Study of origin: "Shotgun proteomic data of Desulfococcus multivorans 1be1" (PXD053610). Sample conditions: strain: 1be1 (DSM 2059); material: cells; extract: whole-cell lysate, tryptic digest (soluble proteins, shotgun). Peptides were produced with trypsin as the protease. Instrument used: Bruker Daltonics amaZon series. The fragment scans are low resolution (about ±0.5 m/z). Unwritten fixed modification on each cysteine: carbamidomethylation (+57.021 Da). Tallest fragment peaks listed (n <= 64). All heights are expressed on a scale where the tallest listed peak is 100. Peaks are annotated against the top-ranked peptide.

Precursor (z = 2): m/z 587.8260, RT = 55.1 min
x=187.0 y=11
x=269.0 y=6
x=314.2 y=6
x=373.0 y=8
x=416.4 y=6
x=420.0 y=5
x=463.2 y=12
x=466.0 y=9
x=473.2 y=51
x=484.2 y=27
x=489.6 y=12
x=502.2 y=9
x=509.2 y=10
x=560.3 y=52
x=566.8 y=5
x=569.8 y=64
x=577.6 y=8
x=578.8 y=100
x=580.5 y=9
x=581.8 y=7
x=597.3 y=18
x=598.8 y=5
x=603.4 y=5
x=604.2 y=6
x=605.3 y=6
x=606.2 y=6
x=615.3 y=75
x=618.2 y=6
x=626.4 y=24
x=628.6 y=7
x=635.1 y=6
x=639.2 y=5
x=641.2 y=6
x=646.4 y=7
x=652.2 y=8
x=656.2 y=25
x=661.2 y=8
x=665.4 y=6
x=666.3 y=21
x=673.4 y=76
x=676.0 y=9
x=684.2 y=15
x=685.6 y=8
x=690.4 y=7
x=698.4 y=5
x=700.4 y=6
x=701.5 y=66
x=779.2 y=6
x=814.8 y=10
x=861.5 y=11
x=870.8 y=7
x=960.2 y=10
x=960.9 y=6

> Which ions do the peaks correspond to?
473.2 is y(4), 560.3 is y(5) +S, 673.4 is y(6) +I, 861.5 is y(8) +ST, 314.2 is b(3) +TIV, 502.2 is b(5) +ST, 615.3 is b(6) +I, 484.2 is b(5)-H2O, 597.3 is b(6)-H2O, 187.0 is a(2), 578.8 is precursor-H2O^2+

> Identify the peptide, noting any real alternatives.
TIVSTISPQTK
Certainty: secure, 99%